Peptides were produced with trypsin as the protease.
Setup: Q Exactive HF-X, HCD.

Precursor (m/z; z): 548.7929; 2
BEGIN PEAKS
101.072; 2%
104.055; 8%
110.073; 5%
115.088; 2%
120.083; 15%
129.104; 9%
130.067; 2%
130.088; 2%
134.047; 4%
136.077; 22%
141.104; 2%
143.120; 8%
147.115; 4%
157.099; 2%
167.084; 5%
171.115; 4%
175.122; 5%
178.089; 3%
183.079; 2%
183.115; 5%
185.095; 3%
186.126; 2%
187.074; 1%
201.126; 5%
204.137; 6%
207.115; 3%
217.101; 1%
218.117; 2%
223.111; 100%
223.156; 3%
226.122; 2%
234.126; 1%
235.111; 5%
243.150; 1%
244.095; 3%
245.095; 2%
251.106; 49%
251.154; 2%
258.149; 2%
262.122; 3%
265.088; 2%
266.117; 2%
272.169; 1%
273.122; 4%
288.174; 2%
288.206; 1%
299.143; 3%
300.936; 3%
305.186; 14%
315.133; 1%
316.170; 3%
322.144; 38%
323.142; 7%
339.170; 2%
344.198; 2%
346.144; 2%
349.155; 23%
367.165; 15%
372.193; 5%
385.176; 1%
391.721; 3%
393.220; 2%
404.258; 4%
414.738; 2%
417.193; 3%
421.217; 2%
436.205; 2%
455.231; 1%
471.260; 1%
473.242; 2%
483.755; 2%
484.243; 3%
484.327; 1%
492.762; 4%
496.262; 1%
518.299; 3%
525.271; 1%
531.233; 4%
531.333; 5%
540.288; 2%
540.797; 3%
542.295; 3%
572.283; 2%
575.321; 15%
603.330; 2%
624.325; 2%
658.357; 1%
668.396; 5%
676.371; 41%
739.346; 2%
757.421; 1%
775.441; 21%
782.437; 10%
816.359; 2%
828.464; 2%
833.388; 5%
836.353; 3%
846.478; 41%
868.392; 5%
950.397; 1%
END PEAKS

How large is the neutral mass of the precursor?
A neutral mass of 1095.571 Da follows from (m/z − 1.00728) × 2.

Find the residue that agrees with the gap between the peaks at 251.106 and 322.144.
The gap amounts to 71.038; the matching residue is alanine (A) at residue mass 71.037.

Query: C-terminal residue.
Residue: lysine (K).

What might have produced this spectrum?
SYAVTGNVTGK [confident, 99%]

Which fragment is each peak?
129.104 y(1)-H2O, 130.088 y(1)-NH3, 136.077 imm Y, 143.120 internal AV-CO, 147.115 y(1), 171.115 internal AV, 183.115 internal VT-H2O, 186.126 y(2)-H2O, 201.126 internal VT, 204.137 y(2), 207.115 internal YA-CO, 223.111 a(2), 235.111 internal YA, 251.106 b(2), 258.149 internal VTG, 273.122 internal TGN, 305.186 y(3), 322.144 b(3), 372.193 internal VTGN, 393.220 a(4), 404.258 y(4), 414.738 y(9)-H2O 2+, 421.217 b(4), 518.299 y(5), 575.321 y(6), 658.357 y(7)-H2O, 676.371 y(7), 775.441 y(8), 828.464 y(9)-H2O, 846.478 y(9)

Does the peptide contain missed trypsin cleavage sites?
No missed cleavages.